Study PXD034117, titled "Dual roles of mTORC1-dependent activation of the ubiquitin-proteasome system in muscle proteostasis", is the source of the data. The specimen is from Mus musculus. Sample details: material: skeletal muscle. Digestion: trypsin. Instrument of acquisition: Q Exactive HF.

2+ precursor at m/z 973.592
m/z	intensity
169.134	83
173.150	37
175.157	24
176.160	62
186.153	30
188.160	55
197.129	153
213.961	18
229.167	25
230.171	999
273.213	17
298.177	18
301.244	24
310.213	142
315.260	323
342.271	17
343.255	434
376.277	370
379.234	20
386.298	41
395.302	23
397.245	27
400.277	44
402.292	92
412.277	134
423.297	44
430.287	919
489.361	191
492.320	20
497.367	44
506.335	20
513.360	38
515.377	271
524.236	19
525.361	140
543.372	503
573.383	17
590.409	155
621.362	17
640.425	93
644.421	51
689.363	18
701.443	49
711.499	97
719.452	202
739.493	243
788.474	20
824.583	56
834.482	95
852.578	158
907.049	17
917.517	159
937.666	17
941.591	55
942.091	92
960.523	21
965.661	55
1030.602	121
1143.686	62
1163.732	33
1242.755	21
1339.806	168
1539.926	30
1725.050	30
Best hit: [TMT6plex]-ISLPVILM[Oxidation]DETLK[TMT6plex]
ID confidence: 0.99
Alternative assignments: none in contention
Modified residues: a TMT 6/10/11-plex tag on the N-terminus, oxidation on M8 and a TMT 6/10/11-plex tag on K13; Chemical formula: C83[13C]8H158N16[15N]2O25S; Calculated monoisotopic mass: 1945.1575 Da; Intensity explained: 90%; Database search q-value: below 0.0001; Protein: Sarcoplasmic/endoplasmic reticulum calcium ATPase 2 (Atp2a2, O55143); Species: Mus musculus; Measured neutral mass: 1945.169 Da; Residues the ladder does not order: none
Assigned peaks: 230.171 -> cleaved tag; 430.287 -> b2; 543.372 -> b3; 343.255 -> b1; 376.277 -> y1; 315.260 -> a1; 515.377 -> a3; 739.493 -> b5; 719.452 -> y4; 489.361 -> y2; 1339.806 -> y10-CH4SO; 917.517 -> y6-CH4SO; 852.578 -> b6; 590.409 -> y3; 197.129 -> PV internal; 310.213 -> LPV internal; 525.361 -> b3-H2O; 412.277 -> b2-H2O; 1030.602 -> y7-CH4SO; 711.499 -> a5; 834.482 -> y5; 640.425 -> b4; 942.091 -> precursor-CH4SO++ M+1; 402.292 -> a2; 169.134 -> PV-CO internal; 1143.686 -> y8-CH4SO; 824.583 -> a6; 941.591 -> precursor-CH4SO++; 965.661 -> b7; 701.443 -> y4-H2O; 423.297 -> LPVI internal; 1163.732 -> b9-CH4SO; 1539.926 -> y12-CH4SO; 397.245 -> SLPV internal; 1242.755 -> y9-CH4SO; 298.177 -> SLP internal; 573.383 -> y3-NH3; 937.666 -> a7